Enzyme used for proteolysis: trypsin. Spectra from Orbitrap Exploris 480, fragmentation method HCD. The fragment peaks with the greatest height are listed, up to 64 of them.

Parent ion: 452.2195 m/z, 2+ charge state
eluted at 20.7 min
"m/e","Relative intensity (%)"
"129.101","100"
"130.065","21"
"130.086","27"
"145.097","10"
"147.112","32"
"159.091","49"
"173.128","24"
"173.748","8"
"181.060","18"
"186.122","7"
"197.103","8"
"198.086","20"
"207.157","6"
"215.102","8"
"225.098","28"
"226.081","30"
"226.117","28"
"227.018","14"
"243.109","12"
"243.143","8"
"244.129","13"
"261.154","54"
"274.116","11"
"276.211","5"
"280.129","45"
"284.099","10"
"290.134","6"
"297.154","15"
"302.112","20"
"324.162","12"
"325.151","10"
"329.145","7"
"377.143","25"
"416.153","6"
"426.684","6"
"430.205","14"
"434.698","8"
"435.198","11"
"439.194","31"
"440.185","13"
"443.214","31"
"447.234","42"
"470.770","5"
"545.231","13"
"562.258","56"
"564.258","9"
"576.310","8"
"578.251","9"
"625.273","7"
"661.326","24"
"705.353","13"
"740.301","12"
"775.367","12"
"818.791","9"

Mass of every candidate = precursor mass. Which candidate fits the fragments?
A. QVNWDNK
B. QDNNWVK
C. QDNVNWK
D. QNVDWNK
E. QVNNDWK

It's D: QNVDWNK. Matching the b and y ions to the spectrum gives 4 for A, 2 for B, 3 for C, 7 for D and 3 for E.

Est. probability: 99%
Matched peaks: {"147.112": "y1", "261.154": "y2", "447.234": "y3", "562.258": "y4", "661.326": "y5", "775.367": "y6", "243.109": "b2", "129.101": "y1-H2O", "130.086": "y1-NH3", "243.143": "y2-H2O", "244.129": "y2-NH3", "430.205": "y3-NH3", "545.231": "y4-NH3", "225.098": "b2-H2O", "226.081": "b2-NH3", "324.162": "b3-H2O", "325.151": "b3-NH3", "439.194": "b4-H2O", "625.273": "b5-H2O", "740.301": "b6-NH3", "443.214": "parent-H2O^2", "215.102": "internal VD", "274.116": "internal DW-CO", "302.112": "internal DW", "329.145": "internal NVD", "416.153": "internal DWN", "159.091": "Imm-W"}